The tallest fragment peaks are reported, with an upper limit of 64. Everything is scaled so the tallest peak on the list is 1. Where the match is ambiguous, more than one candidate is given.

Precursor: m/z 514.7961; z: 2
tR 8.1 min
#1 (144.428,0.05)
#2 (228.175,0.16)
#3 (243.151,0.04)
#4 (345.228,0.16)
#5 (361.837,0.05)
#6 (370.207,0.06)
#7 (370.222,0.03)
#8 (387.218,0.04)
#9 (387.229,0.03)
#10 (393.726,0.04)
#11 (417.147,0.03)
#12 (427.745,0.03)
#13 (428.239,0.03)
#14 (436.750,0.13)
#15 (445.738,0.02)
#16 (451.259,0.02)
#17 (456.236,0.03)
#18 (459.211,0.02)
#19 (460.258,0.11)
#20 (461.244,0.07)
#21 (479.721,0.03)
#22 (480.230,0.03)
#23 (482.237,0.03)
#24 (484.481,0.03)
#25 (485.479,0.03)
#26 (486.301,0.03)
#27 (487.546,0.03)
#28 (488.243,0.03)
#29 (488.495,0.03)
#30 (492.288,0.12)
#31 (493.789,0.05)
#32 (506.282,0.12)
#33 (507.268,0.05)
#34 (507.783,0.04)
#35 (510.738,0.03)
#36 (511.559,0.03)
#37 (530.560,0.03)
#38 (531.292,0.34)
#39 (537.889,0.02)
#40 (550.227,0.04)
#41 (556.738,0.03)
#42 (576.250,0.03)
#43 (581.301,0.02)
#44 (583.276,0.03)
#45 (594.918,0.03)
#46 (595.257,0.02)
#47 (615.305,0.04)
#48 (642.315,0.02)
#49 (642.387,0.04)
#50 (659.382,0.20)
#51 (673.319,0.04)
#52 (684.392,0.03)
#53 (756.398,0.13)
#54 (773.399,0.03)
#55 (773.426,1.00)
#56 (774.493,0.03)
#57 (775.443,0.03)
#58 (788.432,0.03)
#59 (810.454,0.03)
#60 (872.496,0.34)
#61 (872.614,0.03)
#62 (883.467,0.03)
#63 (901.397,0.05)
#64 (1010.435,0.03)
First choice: [Carbamidomethyl]-VVNKADAVR [fairly confident, 85%] or other [doubtful, 15%]
Modified residues: carbamidomethylation on the N-terminus | Precursor mass error: +0.2 ppm | Stretches of unproven order: A7-V8
Matched peaks:
- 345.23: y3+
- 460.26: y4+
- 531.29: y5+
- 659.38: y6+
- 773.43: y7+
- 387.22: y7++
- 872.50: y8+
- 436.75: y8++
- 370.21: b3+
- 427.75: b8++
- 756.40: y7-NH3+
- 428.24: y8-NH3++
- 228.18: a2+
- 506.28: p-NH3++

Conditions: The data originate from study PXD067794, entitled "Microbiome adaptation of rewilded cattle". The origin of the sample is Bos taurus. The study examines the gut microbiome of a herd of rewilded cattle foraging on forest plants, grasses and seaweeds, using metagenomics, metaproteomics and plant DNA sequencing. Faecal samples from one collection period were analysed by metaproteomics to see which forages are digested and how microbial functions look. The sample: material: feces; setting: rewilded free-ranging herd, forest and coastal foraging; extract: microbial cell protein, in-gel tryptic digest. Enzyme: trypsin. MS instrument: timsTOF Pro.